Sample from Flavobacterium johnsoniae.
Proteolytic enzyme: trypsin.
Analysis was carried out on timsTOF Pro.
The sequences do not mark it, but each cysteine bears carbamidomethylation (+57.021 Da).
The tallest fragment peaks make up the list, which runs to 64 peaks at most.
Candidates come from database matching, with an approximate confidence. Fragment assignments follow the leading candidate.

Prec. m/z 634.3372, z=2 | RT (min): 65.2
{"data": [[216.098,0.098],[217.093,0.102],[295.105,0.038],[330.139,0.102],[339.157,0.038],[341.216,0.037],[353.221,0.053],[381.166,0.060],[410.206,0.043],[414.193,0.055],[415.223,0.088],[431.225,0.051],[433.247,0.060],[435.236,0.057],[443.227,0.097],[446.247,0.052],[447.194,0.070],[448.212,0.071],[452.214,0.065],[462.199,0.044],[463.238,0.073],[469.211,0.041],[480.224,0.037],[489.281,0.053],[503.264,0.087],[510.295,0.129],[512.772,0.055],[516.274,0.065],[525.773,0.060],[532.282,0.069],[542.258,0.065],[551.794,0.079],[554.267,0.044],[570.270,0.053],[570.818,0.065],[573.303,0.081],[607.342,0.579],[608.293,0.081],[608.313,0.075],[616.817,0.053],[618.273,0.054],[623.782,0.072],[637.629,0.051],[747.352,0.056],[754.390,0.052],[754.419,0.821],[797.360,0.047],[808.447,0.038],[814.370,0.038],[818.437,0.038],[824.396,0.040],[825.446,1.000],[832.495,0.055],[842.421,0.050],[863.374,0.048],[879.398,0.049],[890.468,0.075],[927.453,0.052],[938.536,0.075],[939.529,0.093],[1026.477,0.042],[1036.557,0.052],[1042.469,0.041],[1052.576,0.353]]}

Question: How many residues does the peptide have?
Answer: Number of residues: 11.

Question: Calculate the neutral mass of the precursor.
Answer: It comes to 1266.660 Da, via (m/z − 1.00728) × 2.

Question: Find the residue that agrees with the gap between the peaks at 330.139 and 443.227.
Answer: Measured gap 113.088 versus residue mass 113.084: a match to leucine or isoleucine (L/I).

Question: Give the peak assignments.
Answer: 825.446 y(7), 754.419 y(6), 607.342 y(5), 1052.576 y(9), 510.295 y(4), 330.139 b(3), 216.098 b(2), 443.227 b(4), 938.536 y(8), 842.421 b(8)-NH3

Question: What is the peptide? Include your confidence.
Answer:
#1 SQNIAFPTVYK, firm

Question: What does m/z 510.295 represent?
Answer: Ion y(4) is the peak at m/z 510.295: the last 4 residues (TVYK), charge 1+.